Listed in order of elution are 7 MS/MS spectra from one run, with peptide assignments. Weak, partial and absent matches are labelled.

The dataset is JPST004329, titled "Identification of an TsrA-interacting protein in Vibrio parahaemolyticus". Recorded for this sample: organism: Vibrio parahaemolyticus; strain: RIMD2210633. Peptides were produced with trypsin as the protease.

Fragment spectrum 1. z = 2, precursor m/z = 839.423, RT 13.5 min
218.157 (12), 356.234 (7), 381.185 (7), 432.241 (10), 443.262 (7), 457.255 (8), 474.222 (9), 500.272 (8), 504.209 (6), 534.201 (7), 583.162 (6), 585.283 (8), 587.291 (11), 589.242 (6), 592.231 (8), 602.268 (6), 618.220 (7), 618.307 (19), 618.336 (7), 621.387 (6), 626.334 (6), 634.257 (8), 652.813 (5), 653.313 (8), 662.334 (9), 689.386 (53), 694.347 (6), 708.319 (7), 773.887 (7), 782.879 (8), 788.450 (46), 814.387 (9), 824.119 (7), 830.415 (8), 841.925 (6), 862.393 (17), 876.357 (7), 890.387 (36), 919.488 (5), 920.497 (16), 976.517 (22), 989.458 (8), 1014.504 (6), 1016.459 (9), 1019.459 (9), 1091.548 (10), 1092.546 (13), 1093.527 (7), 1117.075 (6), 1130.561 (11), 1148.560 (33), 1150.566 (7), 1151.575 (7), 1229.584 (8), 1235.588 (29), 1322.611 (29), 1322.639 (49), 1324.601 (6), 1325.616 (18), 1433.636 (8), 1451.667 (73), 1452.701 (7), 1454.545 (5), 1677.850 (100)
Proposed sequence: IVESSGEGMVASVDVAK [0.90]
Chemical formula: C70H120N18O27S
Monoisotopic mass: 1676.8291 Da
Bonds covered: 7 of 16
Fragment matches: y4+ (432.241), y6+ (618.336), y7+ (689.386), y16-H2O++ (773.887), y16++ (782.879), y8+ (788.450), parent-H2O++ (830.415), a9+ (862.393), b9+ (890.387), y9+ (919.488), y10+ (976.517), b10+ (989.458)

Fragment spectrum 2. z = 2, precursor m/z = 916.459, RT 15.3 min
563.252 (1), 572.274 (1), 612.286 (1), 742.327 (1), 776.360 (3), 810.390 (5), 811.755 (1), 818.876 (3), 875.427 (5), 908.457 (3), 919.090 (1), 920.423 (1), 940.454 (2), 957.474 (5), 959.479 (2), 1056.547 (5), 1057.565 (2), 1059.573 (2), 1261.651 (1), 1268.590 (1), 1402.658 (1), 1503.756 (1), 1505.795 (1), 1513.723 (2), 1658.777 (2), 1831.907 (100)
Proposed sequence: NVDKDGFVFYTNLGSR [0.90]
Chemical formula: C82H122N22O26
Monoisotopic mass: 1830.8901 Da
Bonds covered: 5 of 15
Fragment matches: b5+ (572.274), b7+ (776.360), b8+ (875.427), y8-NH3+ (940.454), y8+ (957.474), y9+ (1056.547), b11-H2O+ (1268.590), y13+ (1503.756), b13+ (1513.723), parent+ (1831.907)

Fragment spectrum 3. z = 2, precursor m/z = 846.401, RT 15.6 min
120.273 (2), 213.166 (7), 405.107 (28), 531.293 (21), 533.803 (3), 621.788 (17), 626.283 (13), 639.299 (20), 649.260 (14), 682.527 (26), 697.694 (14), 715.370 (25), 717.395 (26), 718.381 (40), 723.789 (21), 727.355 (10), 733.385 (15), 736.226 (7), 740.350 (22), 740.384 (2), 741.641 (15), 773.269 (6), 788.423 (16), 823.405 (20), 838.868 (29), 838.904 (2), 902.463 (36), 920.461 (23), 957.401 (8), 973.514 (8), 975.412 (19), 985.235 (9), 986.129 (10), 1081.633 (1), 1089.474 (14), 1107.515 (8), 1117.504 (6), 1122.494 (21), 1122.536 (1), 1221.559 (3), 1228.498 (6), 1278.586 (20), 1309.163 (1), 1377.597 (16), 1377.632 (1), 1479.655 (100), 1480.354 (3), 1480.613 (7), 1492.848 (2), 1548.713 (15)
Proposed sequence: IVSDGNGM[Oxidation]NAWVAWR [0.90]
Chemical formula: C74H110N22O22S
Monoisotopic mass: 1690.7886 Da
Bonds covered: 6 of 14
Fragment matches: y4+ (531.293), b7-NH3+ (626.283), y11++ (639.299), y5+ (717.395), y6+ (788.423), y7+ (902.463), b10-H2O+ (957.401), b10+ (975.412), y9-NH3+ (1089.474), y13+ (1479.655)

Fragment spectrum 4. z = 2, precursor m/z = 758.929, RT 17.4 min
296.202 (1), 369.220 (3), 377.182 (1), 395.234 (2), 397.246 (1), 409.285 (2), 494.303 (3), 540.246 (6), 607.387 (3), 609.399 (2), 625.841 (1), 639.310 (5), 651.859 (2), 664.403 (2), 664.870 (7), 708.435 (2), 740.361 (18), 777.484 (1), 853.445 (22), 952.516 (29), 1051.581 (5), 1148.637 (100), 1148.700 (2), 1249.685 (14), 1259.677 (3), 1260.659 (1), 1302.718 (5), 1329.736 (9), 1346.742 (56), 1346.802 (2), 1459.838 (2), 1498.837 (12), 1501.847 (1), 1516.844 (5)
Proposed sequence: GLPTPVVITVYSDR [0.99]
Chemical formula: C69H113N17O21
Monoisotopic mass: 1515.8297 Da
Bonds covered: 11 of 13
Fragment matches: b4+ (369.220), y3+ (377.182), int PTPV (395.234), int TPVV (397.246), int PVVI (409.285), int PTPVV (494.303), y4+ (540.246), int PTPVVI (607.387), int PVVITV (609.399), y5+ (639.310), b7+ (664.403), y12-H2O++ (664.870), y6+ (740.361), b8+ (777.484), y7+ (853.445), y8+ (952.516), y9+ (1051.581), y10+ (1148.637), y11+ (1249.685), y12-NH3+ (1329.736), y12+ (1346.742), y13+ (1459.838), parent+ (1516.844)

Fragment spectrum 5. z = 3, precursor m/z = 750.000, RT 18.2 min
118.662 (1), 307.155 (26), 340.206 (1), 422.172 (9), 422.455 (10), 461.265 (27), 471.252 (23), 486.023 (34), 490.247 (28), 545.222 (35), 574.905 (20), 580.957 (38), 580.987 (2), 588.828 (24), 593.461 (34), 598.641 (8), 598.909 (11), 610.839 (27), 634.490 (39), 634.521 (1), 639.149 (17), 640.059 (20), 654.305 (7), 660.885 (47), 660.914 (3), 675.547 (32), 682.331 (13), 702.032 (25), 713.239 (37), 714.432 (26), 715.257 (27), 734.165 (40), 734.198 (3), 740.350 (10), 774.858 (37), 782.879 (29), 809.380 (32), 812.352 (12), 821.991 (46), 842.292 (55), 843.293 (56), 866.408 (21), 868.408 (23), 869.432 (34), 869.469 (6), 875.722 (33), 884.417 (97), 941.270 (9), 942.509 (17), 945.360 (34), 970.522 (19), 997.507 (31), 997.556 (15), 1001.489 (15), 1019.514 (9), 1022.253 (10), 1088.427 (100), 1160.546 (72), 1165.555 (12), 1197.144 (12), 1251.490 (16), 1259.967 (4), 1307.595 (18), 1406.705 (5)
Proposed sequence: LHVMAGMSGLYFVEC[Carbamidomethyl]MDC[Carbamidomethyl]K [0.90]
Chemical formula: C96H150N24O28S5
Monoisotopic mass: 2246.9655 Da
Bonds covered: 8 of 18
Fragment matches: y3+ (422.172), b10-H2O++ (490.247), b12++ (654.305), y5+ (713.239), b7+ (740.350), b8-H2O+ (809.380), y6+ (842.292), y6+ M+1 (843.293), b9-H2O+ (866.408), b9+ (884.417), b10+ (997.507), y8+ (1088.427), b11+ (1160.546), y9+ (1251.490), b13+ (1406.705)

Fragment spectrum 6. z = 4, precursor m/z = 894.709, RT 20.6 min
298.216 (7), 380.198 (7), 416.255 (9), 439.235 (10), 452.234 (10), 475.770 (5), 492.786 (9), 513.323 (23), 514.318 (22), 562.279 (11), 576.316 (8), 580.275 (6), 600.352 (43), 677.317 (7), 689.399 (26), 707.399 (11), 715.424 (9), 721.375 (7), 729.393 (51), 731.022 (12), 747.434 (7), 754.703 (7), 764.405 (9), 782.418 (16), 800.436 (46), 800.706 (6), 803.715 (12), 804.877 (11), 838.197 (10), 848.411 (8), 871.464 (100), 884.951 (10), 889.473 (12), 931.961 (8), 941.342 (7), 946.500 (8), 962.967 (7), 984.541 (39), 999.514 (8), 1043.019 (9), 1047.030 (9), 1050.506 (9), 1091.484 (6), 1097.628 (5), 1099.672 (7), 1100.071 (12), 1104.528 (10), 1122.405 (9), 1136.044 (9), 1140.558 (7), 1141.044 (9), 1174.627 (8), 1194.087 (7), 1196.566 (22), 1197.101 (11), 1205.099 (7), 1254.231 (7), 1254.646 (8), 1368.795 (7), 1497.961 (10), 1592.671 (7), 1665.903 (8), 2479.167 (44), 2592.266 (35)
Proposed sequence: EAPPNAPVIGGFFQLTNHGDTEDALIAAESPIAGR [0.45]; else EAPPNAPVIGGFFQLTNHGDTEDALLAAESPIAGR [0.45]
Fragment matches under the best match: int ALI (298.216), y4+ (416.255), y10++ (492.786), y5+ (513.323), y12-NH3++ (576.316), b6+ (580.275), y6+ (600.352), b7+ (677.317), y7+ (729.393), y8-H2O+ (782.418), y8+ (800.436), y9+ (871.464), b9+ (889.473), b10+ (946.500), y10+ (984.541), y29+++ (999.514), y11+ (1097.628), y23-NH3++ (1205.099), b24+ (2479.167), b25+ (2592.266)

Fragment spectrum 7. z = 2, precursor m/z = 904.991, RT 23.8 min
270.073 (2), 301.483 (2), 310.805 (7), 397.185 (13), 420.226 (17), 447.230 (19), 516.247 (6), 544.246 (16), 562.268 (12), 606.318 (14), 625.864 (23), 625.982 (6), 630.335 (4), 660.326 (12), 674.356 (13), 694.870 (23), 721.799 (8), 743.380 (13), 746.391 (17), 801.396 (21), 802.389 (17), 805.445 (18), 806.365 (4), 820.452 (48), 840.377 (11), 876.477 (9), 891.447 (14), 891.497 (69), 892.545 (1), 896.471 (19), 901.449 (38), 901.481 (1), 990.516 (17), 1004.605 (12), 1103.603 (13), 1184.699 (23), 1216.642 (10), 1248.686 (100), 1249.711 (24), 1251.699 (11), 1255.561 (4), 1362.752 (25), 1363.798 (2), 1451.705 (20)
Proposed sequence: AEFVNPFLASLM[Oxidation]NVLK [0.90]
Chemical formula: C84H133N19O23S
Monoisotopic mass: 1807.9542 Da
Bonds covered: 4 of 15
Fragment matches: b4+ (447.230), b5-NH3+ (544.246), y7+ (820.452), y8+ (891.497), parent-NH3++ (896.471), b8-NH3+ (901.449), y11-CH4SO+ (1184.699), y11+ (1248.686), y12+ (1362.752)